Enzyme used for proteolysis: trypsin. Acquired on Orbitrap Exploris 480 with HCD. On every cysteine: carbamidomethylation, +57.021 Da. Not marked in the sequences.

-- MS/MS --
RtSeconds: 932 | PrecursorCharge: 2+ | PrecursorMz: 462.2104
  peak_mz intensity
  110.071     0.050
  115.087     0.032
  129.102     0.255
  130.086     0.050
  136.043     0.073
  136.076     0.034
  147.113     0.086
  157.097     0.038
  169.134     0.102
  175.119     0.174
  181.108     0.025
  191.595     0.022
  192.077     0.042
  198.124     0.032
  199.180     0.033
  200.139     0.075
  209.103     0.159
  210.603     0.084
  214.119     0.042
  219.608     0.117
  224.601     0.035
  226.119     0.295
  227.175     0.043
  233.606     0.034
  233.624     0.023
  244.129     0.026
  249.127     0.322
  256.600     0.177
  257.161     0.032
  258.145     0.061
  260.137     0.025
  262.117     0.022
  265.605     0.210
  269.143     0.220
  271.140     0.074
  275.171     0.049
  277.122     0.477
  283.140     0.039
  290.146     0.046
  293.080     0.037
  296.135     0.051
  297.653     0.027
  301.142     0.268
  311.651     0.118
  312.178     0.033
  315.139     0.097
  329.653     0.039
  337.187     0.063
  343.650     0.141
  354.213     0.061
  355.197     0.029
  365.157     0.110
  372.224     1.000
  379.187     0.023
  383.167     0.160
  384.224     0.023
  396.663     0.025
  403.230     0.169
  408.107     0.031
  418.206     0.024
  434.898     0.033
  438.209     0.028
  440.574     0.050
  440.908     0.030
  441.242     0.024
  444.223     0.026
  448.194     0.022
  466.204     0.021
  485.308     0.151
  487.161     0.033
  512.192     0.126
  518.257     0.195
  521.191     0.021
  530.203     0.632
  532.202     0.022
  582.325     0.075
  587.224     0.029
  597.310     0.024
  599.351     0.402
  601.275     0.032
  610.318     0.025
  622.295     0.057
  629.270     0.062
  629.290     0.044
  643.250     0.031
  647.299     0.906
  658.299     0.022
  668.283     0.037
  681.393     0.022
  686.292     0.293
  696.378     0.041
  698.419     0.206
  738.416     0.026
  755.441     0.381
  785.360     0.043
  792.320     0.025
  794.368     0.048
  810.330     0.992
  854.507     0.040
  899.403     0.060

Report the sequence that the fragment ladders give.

Charge 2+ and m/z 462.2104 put the neutral mass of the precursor at 922.406 Da.

From the C-terminus, the y series, with water plus one proton (19.018) as its origin:
y1 175.119: +156.101 = R
y2 290.146: +115.027 = D
y3 403.230: +113.084 = L/I
y4 518.257: +115.027 = D
y5 647.299: +129.042 = E
y6 810.330: +163.031 = M(+31.99)
MH+ exceeds the last y ion by 113.08, corresponding to L/I

b series | from N-terminus | start H+ (1.007):
b2 277.122: +276.115 = tentatively E + F, order unknown
b4 521.191: +244.069 = tentatively D + E, or M(+15.99) + P, order unknown
From the final b ion to the full peptide (MH+, water subtracted): 384.21 = an open gap

The matching peptide is LM(+31.99)EDLDR; 922.407 Da is its calculated mass. These steps cannot tell L from I.

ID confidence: 0.90
Peak assignments:
175.119 → y1
249.127 → a2
277.122 → b2
290.146 → y2
396.663 → y6-H2O²⁺
403.230 → y3
408.107 → M(+31.99)ED internal
518.257 → y4
521.191 → b4
629.290 → y5-H2O
647.299 → y5
792.320 → y6-H2O
810.330 → y6